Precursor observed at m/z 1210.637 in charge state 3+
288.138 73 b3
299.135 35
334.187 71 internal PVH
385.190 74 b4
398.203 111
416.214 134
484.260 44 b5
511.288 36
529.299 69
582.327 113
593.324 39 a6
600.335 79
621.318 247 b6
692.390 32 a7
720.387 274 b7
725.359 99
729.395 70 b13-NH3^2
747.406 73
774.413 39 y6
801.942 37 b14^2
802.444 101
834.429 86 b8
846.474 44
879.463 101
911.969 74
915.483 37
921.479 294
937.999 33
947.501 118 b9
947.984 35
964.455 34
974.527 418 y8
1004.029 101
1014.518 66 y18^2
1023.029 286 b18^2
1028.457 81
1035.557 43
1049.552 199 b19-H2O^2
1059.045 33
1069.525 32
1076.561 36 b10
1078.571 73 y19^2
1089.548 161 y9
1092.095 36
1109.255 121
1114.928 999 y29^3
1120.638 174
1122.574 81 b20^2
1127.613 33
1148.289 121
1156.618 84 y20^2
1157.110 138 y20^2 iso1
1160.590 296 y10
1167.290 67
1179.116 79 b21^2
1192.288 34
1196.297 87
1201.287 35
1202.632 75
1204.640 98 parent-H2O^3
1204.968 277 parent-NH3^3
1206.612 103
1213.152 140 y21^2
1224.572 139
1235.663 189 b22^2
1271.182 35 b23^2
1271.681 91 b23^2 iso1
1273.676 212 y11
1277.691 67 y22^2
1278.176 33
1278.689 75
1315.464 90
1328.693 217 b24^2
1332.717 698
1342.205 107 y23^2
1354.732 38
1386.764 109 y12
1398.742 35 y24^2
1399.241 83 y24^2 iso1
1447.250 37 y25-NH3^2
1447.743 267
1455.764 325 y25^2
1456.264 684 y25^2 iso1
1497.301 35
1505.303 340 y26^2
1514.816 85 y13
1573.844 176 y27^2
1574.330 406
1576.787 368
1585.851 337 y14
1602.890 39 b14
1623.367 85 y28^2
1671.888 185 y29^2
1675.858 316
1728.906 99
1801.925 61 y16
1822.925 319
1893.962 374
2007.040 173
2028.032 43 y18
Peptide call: MGVPVHVNIEEIRKPETDAQLIADSITQQLER
Estimated confidence: 99%
Close rivals: n/a
Modifications: none | Molecular formula: C156H261N45O52S | Calculated mass: 3628.8883 Da | Share of listed intensity explained: 57% | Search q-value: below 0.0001 | Protein: Small ribosomal subunit protein uS3 (rpsC, Q0K625) | Protein positions: 95-126 | Observed mass: 3628.889 Da | Residues whose order the peaks leave open: M1-V3, P15-E16, T17-D18, S25-I26, T27-R32
Another precursor seems to contribute: GGTTVIAFVEDPDGYKIELIER [z=2] - 416.214 b5 | 529.299 b6 | 600.335 b7 | 747.406 b8 | 846.474 b9 | 1120.638 y9 | 1332.717 y11 | 1447.743 y12 | 1576.787 y13 | 1675.858 y14 | 1822.925 y15 | 1893.962 y16 | 2007.040 y17

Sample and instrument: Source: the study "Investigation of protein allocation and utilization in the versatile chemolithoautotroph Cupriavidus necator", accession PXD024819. The sample was taken from Cupriavidus necator H16. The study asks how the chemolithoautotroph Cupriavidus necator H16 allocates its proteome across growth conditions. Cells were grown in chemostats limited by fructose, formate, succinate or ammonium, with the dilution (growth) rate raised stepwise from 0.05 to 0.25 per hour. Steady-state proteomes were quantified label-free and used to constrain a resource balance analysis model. Recorded for this sample: strain: H16 (DSM 428); genome: GCA_000009285.2; material: whole cells; setting: chemostat steady state; medium: minimal medium, ammonium limitation (fructose carbon source); dilution rate: 0.20 per hour. The proteins were cleaved with trypsin. Fragmentation was carried out by HCD, with Q Exactive HF as the instrument.